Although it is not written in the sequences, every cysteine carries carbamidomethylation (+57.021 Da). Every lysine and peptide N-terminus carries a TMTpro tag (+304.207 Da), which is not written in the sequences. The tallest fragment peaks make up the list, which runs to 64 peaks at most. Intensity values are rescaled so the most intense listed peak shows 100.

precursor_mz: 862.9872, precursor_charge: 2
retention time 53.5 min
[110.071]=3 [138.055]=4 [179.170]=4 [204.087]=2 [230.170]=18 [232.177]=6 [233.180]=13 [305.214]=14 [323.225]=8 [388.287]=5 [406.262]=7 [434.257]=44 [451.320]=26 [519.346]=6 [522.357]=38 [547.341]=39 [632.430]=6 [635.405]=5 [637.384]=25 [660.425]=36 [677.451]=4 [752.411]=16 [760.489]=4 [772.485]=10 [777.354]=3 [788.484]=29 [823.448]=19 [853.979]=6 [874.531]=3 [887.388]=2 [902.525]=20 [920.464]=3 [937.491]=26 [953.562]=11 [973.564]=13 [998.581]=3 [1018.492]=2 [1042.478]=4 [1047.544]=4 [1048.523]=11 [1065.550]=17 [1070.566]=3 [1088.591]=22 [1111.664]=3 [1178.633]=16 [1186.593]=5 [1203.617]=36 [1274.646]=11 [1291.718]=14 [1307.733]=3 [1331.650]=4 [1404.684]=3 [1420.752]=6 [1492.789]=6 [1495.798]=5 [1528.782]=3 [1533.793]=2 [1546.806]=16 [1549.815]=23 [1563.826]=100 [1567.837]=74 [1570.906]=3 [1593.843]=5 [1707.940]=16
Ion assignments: 451.320 y1+, 522.357 y2+, 637.384 y3+, 752.411 y4+, 823.448 y5+, 937.491 y6+, 1065.550 y7+, 1178.633 y8+, 1291.718 y9+, 434.257 b1+, 547.341 b2+, 660.425 b3+, 788.484 b4+, 902.525 b5+, 973.564 b6+, 1088.591 b7+, 1203.617 b8+, 1274.646 b9+, 920.464 y6-NH3+, 1047.544 y7-H2O+, 1048.523 y7-NH3+, 1186.593 b8-NH3+, 406.262 a1+, 519.346 a2+, 632.430 a3+, 760.489 a4+, 874.531 a5+, 853.979 precursor-H2O++, 305.214 tag ion
Leading candidate: ELLQNADDAK
Confidence: high
Other possibilities: none close
Mods: only the fixed ones
Calculated mass: 1723.9602 Da
Cleavages seen: 9 of 9
Source protein: Sacsin (Sacs, D4A1D3)
Location: 2558-2567
Order not shown by the fragments: none

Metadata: The material is from Rattus norvegicus. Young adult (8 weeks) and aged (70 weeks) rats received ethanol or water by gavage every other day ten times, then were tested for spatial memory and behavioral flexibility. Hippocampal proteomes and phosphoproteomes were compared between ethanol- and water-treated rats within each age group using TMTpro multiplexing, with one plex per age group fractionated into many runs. Sample conditions: material: hippocampus; time: aged (70 weeks old at start); tmt mix: ethanol gavage and water gavage rats; fraction: 20. Digestion: trypsin. Instrument = Q Exactive HF.